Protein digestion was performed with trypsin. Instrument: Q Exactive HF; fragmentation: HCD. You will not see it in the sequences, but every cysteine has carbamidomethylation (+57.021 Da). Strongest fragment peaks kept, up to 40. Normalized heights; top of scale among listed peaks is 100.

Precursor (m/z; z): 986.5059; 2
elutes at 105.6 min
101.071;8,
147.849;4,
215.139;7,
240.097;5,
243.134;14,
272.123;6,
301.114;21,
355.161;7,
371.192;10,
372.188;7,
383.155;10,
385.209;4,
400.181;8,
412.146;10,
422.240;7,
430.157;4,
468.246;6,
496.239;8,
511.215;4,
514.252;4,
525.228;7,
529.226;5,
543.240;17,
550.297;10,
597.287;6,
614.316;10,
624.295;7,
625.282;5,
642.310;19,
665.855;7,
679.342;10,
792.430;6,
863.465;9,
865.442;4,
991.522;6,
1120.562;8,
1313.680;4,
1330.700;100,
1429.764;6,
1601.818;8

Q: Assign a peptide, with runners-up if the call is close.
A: LEQGDVPLEQALEQFQK
Assignment confidence: confident

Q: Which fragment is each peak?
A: imm Q = 101.071 | a2 = 215.139 | b2 = 243.134 | internal-GDV = 272.123 | internal-QGD = 301.114 | b3 = 371.192 | internal-QGDV = 400.181 | y3 = 422.240 | internal-EQGD = 430.157 | internal-PLEQ = 468.246 | b5-H2O = 525.228 | b5 = 543.240 | y4 = 550.297 | a6 = 614.316 | b6-H2O = 624.295 | b6-NH3 = 625.282 | b6 = 642.310 | y11^2+ = 665.855 | y5 = 679.342 | y6 = 792.430 | y7 = 863.465 | y15^2+ = 865.442 | y8 = 991.522 | y9 = 1120.562 | y11-NH3 = 1313.680 | y11 = 1330.700 | y12 = 1429.764 | y14 = 1601.818

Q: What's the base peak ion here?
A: Ion: y11. m/z: 1330.700. Corresponds to the last 11 residues (PLEQALEQFQK), charge 1+.

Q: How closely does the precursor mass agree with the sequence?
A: The m/z calculates to 986.5047, so the error is +1.2 ppm.

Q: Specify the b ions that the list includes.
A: b2, b3, b5 and b6.

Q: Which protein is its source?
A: Exodeoxyribonuclease 7 small subunit (xseB, A0A3S6QPF1, Liquorilactobacillus hordei), residues 21 to 37.